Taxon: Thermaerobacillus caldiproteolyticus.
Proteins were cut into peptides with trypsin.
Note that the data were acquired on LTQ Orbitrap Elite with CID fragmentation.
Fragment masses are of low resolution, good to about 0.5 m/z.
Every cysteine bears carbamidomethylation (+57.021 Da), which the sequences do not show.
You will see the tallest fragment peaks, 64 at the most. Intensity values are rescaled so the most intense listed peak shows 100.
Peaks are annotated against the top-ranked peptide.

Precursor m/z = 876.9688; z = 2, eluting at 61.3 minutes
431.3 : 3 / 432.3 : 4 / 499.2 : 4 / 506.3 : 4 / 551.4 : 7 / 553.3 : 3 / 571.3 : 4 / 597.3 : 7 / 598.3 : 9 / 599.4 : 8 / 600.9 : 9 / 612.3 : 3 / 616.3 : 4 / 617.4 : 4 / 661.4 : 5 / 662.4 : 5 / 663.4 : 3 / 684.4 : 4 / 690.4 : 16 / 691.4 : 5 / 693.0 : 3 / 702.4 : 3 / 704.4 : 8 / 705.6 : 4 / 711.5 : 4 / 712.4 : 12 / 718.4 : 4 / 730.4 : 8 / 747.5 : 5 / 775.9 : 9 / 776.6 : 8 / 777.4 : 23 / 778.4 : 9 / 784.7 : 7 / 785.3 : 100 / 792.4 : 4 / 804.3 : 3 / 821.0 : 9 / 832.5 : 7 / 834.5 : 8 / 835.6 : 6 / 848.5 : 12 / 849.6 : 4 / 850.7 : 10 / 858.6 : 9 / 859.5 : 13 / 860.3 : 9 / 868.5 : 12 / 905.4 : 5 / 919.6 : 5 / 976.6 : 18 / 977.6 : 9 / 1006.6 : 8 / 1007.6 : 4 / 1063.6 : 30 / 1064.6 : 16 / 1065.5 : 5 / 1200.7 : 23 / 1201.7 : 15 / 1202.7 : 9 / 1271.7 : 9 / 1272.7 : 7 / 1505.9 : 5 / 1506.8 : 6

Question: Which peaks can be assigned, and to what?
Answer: 551.4 y(5); 777.4 y(7); 848.5 y(8); 919.6 y(9); 1006.6 y(10); 1063.6 y(11); 1200.7 y(12); 600.9 y(12)^2+; 1271.7 y(13); 693.0 y(14)^2+; 785.3 y(16)^2+; 553.3 b(6); 690.4 b(7); 747.5 b(8); 834.5 b(9); 905.4 b(10); 976.6 b(11); 1202.7 b(13); 1505.9 b(16); 730.4 b(8)-NH3; 691.4 b(7) M+1; 778.4 y(7) M+1; 849.6 y(8) M+1; 977.6 b(11) M+1; 1007.6 y(10) M+1; 1064.6 y(11) M+1; 1201.7 y(12) M+1; 1272.7 y(13) M+1; 1506.8 b(16) M+1

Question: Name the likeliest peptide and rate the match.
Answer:
1. LAPSLAHGSAAPEGFVTK	0.99